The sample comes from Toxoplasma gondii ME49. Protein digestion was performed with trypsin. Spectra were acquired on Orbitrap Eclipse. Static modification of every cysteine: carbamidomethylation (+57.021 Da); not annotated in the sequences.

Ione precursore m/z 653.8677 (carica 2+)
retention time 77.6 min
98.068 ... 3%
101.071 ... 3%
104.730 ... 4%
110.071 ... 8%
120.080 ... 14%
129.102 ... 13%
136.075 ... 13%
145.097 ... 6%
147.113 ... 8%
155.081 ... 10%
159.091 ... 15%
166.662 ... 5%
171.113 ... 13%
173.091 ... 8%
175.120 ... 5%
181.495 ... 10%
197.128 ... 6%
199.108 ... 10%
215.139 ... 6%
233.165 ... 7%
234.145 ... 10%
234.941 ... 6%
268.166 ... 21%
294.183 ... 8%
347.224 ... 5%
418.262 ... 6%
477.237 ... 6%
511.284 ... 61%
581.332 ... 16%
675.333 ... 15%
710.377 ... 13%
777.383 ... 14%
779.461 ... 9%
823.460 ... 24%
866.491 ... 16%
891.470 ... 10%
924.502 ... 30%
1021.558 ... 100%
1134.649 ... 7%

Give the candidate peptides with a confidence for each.
ATLPTLEYALSK
ID confidence: almost certain, 99%
Other candidates: none

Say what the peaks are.
147.113,y1 +K
234.145,y2 +S
347.224,y3 +L
418.262,y4 +A
581.332,y5 +Y
710.377,y6 +E
823.460,y7 +L
924.502,y8 +T
1021.558,y9 +P
511.284,y9++
1134.649,y10 +L
173.091,b2 +AT
129.102,y1-H2O
155.081,b2-H2O
268.166,b3-H2O
145.097,a2
171.113,int PT-CO
197.128,int TL-H2O
199.108,int PT
215.139,int TL
477.237,int LEYA
675.333,int PTLEYA
136.075,Y immonium

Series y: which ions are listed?
y1, y2, y3, y4, y5, y6, y7, y8, y9 and y10.

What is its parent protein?
Phosphoglycerate kinase (PGKI, A0A125YVB9), residues 43 to 54.

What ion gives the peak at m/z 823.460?
m/z 823.460 is y7: the last 7 residues (LEYALSK), charge 1+.

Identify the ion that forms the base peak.
m/z 1021.558 is y9: the last 9 residues (PTLEYALSK), charge 1+.